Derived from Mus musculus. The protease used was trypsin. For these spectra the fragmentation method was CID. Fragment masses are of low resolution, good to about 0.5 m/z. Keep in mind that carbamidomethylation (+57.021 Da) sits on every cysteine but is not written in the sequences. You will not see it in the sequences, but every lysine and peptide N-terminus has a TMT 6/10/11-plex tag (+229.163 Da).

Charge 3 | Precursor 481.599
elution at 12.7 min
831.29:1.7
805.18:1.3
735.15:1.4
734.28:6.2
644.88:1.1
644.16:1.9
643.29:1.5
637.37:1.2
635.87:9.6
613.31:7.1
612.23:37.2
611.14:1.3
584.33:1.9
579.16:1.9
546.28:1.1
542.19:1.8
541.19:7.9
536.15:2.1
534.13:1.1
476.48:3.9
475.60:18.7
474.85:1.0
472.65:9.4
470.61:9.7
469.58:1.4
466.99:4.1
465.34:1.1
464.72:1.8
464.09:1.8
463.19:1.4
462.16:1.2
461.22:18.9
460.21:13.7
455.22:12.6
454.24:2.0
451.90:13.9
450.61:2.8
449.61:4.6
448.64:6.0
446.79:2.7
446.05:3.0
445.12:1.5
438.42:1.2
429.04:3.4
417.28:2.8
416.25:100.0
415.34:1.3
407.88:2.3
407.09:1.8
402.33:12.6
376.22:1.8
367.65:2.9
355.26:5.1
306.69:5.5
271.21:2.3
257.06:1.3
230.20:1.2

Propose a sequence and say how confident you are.
1. SSHAPPTCK, 99%

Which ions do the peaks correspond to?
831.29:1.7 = ?
805.18:1.3 = ?
735.15:1.4 = y4 iso1
734.28:6.2 = y4
644.88:1.1 = ?
644.16:1.9 = ?
643.29:1.5 = ?
637.37:1.2 = ?
635.87:9.6 = ?
613.31:7.1 = b4 iso1
612.23:37.2 = b4
611.14:1.3 = ?
584.33:1.9 = ?
579.16:1.9 = ?
546.28:1.1 = ?
542.19:1.8 = b3 iso1
541.19:7.9 = b3
536.15:2.1 = y2
534.13:1.1 = ?
476.48:3.9 = ?
475.60:18.7 = parent-H2O(3+)
474.85:1.0 = ?
472.65:9.4 = ?
470.61:9.7 = ?
469.58:1.4 = ?
466.99:4.1 = ?
465.34:1.1 = ?
464.72:1.8 = ?
464.09:1.8 = ?
463.19:1.4 = ?
462.16:1.2 = ?
461.22:18.9 = ?
460.21:13.7 = ?
455.22:12.6 = ?
454.24:2.0 = ?
451.90:13.9 = y6(2+)
450.61:2.8 = ?
449.61:4.6 = ?
448.64:6.0 = ?
446.79:2.7 = ?
446.05:3.0 = ?
445.12:1.5 = ?
438.42:1.2 = ?
429.04:3.4 = ?
417.28:2.8 = ?
416.25:100.0 = y5(2+)
415.34:1.3 = ?
407.88:2.3 = ?
407.09:1.8 = ?
402.33:12.6 = ?
376.22:1.8 = ?
367.65:2.9 = y4(2+)
355.26:5.1 = b5(2+)
306.69:5.5 = b4(2+)
271.21:2.3 = b3(2+)
257.06:1.3 = ?
230.20:1.2 = ?

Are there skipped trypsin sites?
Missed sites: 0.